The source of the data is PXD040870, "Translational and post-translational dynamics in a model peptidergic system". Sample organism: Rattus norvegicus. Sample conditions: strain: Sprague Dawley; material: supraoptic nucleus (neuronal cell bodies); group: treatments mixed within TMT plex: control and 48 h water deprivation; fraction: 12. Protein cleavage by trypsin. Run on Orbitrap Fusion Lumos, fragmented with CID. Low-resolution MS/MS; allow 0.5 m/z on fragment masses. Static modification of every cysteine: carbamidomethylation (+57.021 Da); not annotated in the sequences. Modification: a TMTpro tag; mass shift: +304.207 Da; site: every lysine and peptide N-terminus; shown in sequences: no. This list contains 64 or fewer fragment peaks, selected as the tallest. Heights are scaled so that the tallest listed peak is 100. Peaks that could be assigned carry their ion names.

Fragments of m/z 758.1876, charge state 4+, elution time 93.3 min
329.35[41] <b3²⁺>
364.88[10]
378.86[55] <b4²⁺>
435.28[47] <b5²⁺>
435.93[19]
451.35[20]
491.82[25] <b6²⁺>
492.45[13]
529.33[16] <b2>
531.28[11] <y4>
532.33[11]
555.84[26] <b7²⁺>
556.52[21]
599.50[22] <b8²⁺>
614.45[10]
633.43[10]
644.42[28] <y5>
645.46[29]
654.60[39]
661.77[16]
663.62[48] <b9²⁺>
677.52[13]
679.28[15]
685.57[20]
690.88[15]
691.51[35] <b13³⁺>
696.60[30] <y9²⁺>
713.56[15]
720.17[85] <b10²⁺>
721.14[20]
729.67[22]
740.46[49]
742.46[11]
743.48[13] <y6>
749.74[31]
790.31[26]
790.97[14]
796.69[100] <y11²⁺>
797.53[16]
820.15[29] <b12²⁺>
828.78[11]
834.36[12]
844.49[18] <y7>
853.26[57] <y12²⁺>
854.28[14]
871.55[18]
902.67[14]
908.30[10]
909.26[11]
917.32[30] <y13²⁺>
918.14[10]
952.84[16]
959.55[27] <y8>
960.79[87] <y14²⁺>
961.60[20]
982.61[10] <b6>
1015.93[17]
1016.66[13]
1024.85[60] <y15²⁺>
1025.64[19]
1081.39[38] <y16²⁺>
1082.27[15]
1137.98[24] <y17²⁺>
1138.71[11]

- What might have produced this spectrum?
  #1 SHQVLLQSQLAEKDTVIENLR [secure]

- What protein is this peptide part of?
  General vesicular transport factor p115 (Uso1, P41542), residues 744 to 764.

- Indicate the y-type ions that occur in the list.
  y4, y5, y6, y7, y8, y9, y11, y12, y13, y14, y15, y16 and y17.

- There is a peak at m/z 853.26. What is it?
  Peak at m/z 853.26, assigned y12²⁺: the last 12 residues (LAEKDTVIENLR), charge 2+.

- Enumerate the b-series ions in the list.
  b2, b3, b4, b5, b6, b7, b8, b9, b10, b12 and b13.